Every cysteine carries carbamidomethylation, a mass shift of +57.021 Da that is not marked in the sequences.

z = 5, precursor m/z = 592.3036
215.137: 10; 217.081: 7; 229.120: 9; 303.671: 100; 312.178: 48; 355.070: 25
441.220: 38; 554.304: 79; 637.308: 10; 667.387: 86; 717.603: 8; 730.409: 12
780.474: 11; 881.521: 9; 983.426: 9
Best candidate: SGQDTIDLIDHLHQTAETTTIIIEHR, probability 0.60 / none of these, probability 0.40
Observed mass: 2956.482 Da
Fragment matches:
| m/z | ion |
|---|---|
| 215.14 | internal TI |
| 217.08 | internal DT |
| 229.12 | internal ID |
| 312.18 | y2+ |
| 441.22 | y3+ |
| 554.30 | y4+ |
| 667.39 | y5+ |
| 780.47 | y6+ |
| 881.52 | y7+ |

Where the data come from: The material is from Streptococcus mutans serotype C. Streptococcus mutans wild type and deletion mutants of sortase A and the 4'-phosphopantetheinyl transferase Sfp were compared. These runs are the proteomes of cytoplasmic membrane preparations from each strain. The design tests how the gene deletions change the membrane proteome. Proteins were subjected to digestion with trypsin. Instrument used: Q Exactive HF.